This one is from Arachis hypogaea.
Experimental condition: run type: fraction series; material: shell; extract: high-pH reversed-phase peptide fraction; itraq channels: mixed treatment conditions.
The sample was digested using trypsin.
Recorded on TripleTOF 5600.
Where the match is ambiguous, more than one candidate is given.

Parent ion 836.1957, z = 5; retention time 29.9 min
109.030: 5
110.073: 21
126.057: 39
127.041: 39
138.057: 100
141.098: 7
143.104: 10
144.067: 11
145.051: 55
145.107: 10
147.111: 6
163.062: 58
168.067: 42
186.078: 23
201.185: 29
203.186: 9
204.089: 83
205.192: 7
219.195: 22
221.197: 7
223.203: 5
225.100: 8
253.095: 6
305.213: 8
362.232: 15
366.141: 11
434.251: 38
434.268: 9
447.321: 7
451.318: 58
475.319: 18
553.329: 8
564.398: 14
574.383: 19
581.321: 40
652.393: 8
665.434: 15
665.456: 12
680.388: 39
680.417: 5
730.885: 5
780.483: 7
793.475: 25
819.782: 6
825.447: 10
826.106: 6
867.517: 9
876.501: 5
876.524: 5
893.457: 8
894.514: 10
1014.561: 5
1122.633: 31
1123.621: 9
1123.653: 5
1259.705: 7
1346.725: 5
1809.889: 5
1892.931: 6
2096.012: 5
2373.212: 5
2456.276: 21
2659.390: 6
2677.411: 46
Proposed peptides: {"[+304.2054]-EFVLTLDHSNFSDTIK[+304.2054] plus an N-glycan near 1703 Da; its composition is open": "fairly high"}
Neutral mass: 4175.942 Da
Fragment assignments: y1+ at 451.32; y2+ at 564.40; y3+ at 665.46; y4+ at 780.48; y5+ at 867.52; y6+ at 1014.56; b1+ at 434.25; b2+ at 581.32; b3+ at 680.39; b4+ at 793.48; b5+ at 894.51; b7+ at 1122.63; b8+ at 1259.71; b9+ at 1346.73; b10++ at 730.89; b13+ at 1809.89; b5-H2O+ at 876.52; b14-H2O+ at 1892.93; a2+ at 553.33; a3+ at 652.39; HexNAc fragment at 138.06; HexNAc fragment at 144.07; HexNAc-2H2O at 168.07; HexNAc-H2O at 186.08; HexNAc at 204.09; HexHexNAc at 366.14; Y0+++ at 825.45; Y1+ at 2677.41; HS internal at 225.10; DH internal at 253.10; immonium H at 110.07; whole tag at 305.21